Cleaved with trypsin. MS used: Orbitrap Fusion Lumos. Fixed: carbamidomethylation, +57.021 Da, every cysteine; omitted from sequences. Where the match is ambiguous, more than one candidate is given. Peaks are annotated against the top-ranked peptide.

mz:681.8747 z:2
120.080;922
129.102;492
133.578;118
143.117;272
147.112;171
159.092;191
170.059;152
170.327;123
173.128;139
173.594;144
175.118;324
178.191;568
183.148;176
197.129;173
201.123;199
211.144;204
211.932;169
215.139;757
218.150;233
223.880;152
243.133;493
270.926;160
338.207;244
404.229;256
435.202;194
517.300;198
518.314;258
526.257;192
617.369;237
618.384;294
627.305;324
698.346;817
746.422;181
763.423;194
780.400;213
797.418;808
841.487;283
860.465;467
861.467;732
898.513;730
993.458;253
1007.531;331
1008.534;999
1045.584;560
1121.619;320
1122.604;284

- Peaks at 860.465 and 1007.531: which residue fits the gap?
  The interval measures 147.066 and matches phenylalanine (F), residue mass 147.068.

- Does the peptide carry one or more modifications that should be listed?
  No, none.

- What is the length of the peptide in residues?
  Its length is 11 residues.

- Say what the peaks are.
  175.118: y(1); 518.314: y(4); 746.422: y(6); 860.465: y(7); 1007.531: y(8); 243.133: b(2); 338.207: b(3)-18; 215.139: a(2); 120.080: immonium F

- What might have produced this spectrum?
  ELLFNEVVIMR
Est. probability: 99%